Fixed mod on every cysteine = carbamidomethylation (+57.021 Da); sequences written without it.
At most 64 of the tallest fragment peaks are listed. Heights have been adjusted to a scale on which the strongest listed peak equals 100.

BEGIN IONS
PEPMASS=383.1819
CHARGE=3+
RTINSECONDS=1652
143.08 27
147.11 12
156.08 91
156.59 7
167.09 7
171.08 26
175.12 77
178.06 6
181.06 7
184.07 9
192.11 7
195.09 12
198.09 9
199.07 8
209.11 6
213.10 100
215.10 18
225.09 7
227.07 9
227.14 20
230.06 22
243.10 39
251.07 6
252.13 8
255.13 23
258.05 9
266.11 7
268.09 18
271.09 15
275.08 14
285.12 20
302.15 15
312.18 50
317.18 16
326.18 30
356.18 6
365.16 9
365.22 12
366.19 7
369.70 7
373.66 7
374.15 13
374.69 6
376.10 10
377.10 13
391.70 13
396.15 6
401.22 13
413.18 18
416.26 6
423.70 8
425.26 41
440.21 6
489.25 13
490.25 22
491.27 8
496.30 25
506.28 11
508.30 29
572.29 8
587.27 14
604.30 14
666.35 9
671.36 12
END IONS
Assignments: y1 +R 175.12, y2 +H 312.18, y2²⁺ 156.59, y3 +L 425.26, y4 +M[+15.9949] 572.29, b2 +[+26.0157]-SG 171.08, b3 +N 285.12, b4 +Q 413.18, y4-CH4SO 508.30, y5-CH4SO 671.36, y6-NH3²⁺ 423.70, b3-NH3 268.09, b4-NH3 396.15, a2 143.08
Interpretation: [+26.0157]-SGNQYM[+15.9949]LHR
Confidence: probable, 85%
Calculated monoisotopic mass: 1146.5240 Da
Explained intensity: 31%
Backbone bonds with an ion: 7 of 8
Organism: Mus musculus
Stretches of unproven order: S1-G2

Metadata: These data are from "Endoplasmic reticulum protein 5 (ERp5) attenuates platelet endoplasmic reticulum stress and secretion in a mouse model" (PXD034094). The sample comes from Mus musculus. Sample conditions: genotype: wild type; material: platelet releasate; treatment: thrombin 0.5 U/ml; time: 5 min; sex: male. The proteins underwent trypsin digestion. Acquisition: HCD on Q Exactive HF.